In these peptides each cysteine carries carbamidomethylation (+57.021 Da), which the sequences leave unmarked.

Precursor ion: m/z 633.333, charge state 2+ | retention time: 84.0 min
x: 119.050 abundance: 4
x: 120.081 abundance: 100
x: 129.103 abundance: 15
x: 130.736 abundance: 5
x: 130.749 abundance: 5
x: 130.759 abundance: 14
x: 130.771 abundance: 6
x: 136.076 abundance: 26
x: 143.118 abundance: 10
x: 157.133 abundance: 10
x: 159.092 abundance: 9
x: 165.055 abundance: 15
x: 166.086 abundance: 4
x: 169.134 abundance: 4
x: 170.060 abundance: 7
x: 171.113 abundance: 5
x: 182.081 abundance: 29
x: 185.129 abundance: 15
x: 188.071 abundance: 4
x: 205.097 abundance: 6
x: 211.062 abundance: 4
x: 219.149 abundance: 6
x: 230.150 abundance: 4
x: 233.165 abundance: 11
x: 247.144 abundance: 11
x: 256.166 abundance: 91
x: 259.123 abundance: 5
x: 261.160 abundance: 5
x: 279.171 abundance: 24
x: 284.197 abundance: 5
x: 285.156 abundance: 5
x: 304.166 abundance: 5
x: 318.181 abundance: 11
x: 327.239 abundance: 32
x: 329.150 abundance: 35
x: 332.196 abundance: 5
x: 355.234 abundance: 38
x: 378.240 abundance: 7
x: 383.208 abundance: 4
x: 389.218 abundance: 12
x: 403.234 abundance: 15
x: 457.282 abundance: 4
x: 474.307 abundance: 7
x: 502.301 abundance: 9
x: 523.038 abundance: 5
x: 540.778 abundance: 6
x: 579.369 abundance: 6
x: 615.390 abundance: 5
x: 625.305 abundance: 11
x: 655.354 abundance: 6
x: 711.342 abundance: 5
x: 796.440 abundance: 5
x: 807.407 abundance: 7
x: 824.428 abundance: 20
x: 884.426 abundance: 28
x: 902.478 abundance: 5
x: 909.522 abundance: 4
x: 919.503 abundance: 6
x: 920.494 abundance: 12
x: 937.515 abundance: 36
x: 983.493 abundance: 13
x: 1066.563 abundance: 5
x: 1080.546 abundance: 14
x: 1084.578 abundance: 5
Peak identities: y1 +Y at 182.081, y2 +F at 329.150, b2 +TK at 230.150, b6 at 711.342, b7 +L at 824.428, b8 +L at 937.515, b9 +F at 1084.578, b7-NH3 at 807.407, b8-H2O at 919.503, b8-NH3 at 920.494, b9-H2O at 1066.563, a7 at 796.440, a8 at 909.522, int GLL at 284.197, int NGL at 285.156, immonium F at 120.081, immonium Y at 136.076
Putative peptide: TKFYNGLLFY - 98%
Modified residues: none
Elemental formula: C64H88N12O15
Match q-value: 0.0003
Source protein: WASH complex subunit 4 (WASHC4, Q2M389)
Position in protein: 110-119
Protein's organism: Homo sapiens
Neutral mass: 1264.651 Da

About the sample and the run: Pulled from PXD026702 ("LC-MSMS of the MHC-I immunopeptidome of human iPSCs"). Sample organism: Homo sapiens. Keep in mind that nobody digested this sample with a protease before measuring it. Spectra were acquired on Q Exactive HF.